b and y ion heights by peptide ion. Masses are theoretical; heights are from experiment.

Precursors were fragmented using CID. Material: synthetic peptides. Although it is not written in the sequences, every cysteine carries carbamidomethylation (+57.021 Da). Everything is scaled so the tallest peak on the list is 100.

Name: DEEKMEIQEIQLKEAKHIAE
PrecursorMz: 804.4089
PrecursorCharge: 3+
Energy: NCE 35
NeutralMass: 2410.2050
data:
  245.077: 5  # b2
  332.182: 3  # y3
  374.119: 7  # b3
  463.259: 3  # y8^2
  469.241: 22  # y4
  502.214: 9  # b4
  519.801: 8  # y9^2
  566.745: 16  # b9^2
  583.830: 1  # y10^2
  597.336: 11  # y5
  623.287: 4  # b10^2
  633.255: 16  # b5
  640.372: 20  # y11^2
  668.373: 19  # y6
  687.316: 14  # b11^2
  704.893: 9  # y12^2
  743.858: 12  # b12^2
  762.297: 14  # b6
  768.923: 20  # y13^2
  797.415: 5  # y7
  825.465: 18  # y14^2
  872.427: 14  # b14^2
  875.382: 15  # b7
  889.986: 46  # y15^2
  907.946: 7  # b15^2
  925.510: 24  # y8
  955.506: 100  # y16^2
  971.993: 36  # b16^2
  1003.440: 8  # b8
  1019.554: 27  # y17^2
  1038.594: 11  # y9
  1040.523: 7  # b17^2
  1084.075: 19  # y18^2
  1097.065: 5  # b18^2
  1132.483: 22  # b9
  1148.596: 3  # y19^2
  1166.653: 7  # y10
  1245.567: 7  # b10
  1279.737: 3  # y11
  1373.625: 4  # b11
  1486.709: 5  # b12

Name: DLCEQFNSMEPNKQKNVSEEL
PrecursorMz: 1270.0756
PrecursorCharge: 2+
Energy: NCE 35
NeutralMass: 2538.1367
data:
  389.149: 4  # b3
  390.187: 1  # y3
  477.219: 3  # y4
  518.192: 7  # b4
  576.288: 2  # y5
  646.250: 11  # b5
  690.330: 6  # y6
  707.862: 2  # y12^2
  773.383: 2  # y13^2
  793.319: 23  # b6
  797.337: 3  # b13^2
  816.898: 2  # y14^2
  818.425: 23  # y7
  861.367: 4  # b14^2
  873.920: 3  # y15^2
  907.361: 11  # b7
  925.414: 5  # b15^2
  946.484: 11  # y8
  947.454: 6  # y16^2
  982.435: 22  # b16^2
  994.393: 20  # b8
  1011.483: 13  # y17^2
  1031.970: 57  # b17^2
  1074.579: 17  # y9
  1076.005: 23  # y18^2
  1125.434: 14  # b9
  1140.007: 26  # b19^2
  1156.020: 33  # y19^2
  1188.622: 7  # y10
  1204.528: 61  # b20^2
  1212.562: 89  # y20^2
  1254.477: 28  # b10
  1285.675: 100  # y11
  1351.529: 1  # b11
  1414.717: 26  # y12
  1465.572: 3  # b12
  1545.758: 15  # y13
  1593.667: 3  # b13
  1632.790: 26  # y14
  1721.726: 19  # b14
  1746.833: 25  # y15
  1849.821: 31  # b15
  1893.901: 11  # y16
  1963.864: 2  # b16

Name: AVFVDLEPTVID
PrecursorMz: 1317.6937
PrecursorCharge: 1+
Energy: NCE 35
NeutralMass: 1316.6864
data:
  417.250: 1  # b4
  544.298: 30  # y5
  645.361: 3  # b6
  673.340: 5  # y6
  774.403: 59  # b7
  786.424: 1  # y7
  871.456: 2  # b8
  901.451: 9  # y8
  972.504: 15  # b9
  1000.520: 3  # y9
  1071.572: 100  # b10
  1147.588: 2  # y10
  1184.656: 96  # b11
  1246.656: 2  # y11

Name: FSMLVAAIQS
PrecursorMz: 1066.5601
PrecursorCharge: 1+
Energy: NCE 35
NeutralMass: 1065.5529
data:
  489.267: 3  # y5
  578.301: 3  # b5
  588.335: 5  # y6
  649.338: 8  # b6
  701.419: 3  # y7
  720.375: 38  # b7
  832.460: 4  # y8
  833.459: 100  # b8
  961.518: 61  # b9

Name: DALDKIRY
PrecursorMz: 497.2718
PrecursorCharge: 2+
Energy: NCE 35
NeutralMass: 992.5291
data:
  182.081: 3  # y1
  187.071: 15  # b2
  272.142: 3  # b5^2
  290.184: 5  # y4^2
  300.155: 9  # b3
  338.182: 19  # y2
  347.698: 9  # y5^2
  404.240: 72  # y6^2
  406.735: 44  # b7^2
  415.182: 11  # b4
  439.758: 100  # y7^2
  451.266: 32  # y3
  543.277: 2  # b5
  579.361: 47  # y4
  656.361: 6  # b6
  694.388: 64  # y5
  807.472: 14  # y6
  812.462: 2  # b7

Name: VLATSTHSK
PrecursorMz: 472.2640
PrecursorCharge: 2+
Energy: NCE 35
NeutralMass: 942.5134
data:
  147.113: 5  # y1
  213.160: 32  # b2
  234.145: 4  # y2
  284.197: 7  # b3
  355.695: 1  # b7^2
  366.188: 24  # y7^2
  371.204: 9  # y3
  385.245: 5  # b4
  399.211: 3  # b8^2
  422.730: 21  # y8^2
  559.283: 13  # y5
  573.324: 6  # b6
  660.331: 25  # y6
  710.383: 4  # b7
  731.368: 100  # y7
  797.415: 11  # b8
  844.452: 3  # y8

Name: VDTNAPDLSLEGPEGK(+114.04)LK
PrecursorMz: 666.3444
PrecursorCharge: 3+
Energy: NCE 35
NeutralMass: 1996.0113
data:
  215.103: 5  # b2
  260.197: 2  # y2
  316.150: 5  # b3
  344.703: 1  # y5^2
  393.229: 35  # y6^2
  421.740: 37  # y7^2
  430.193: 3  # b4
  486.261: 10  # y8^2
  501.230: 37  # b5
  502.335: 10  # y3
  542.803: 7  # y9^2
  559.356: 18  # y4
  586.320: 19  # y10^2
  598.283: 7  # b6
  642.862: 4  # y11^2
  688.399: 8  # y5
  700.375: 3  # y12^2
  713.310: 4  # b7
  748.901: 100  # y13^2
  784.420: 37  # y14^2
  785.452: 36  # y6
  826.394: 11  # b8
  841.441: 29  # y15^2
  842.473: 21  # y7
  869.418: 13  # b16^2
  891.965: 53  # y16^2
  913.426: 3  # b9
  925.960: 2  # b17^2
  949.479: 19  # y17^2
  971.516: 7  # y8
  1026.510: 3  # b10
  1155.553: 3  # b11
  1212.574: 3  # b12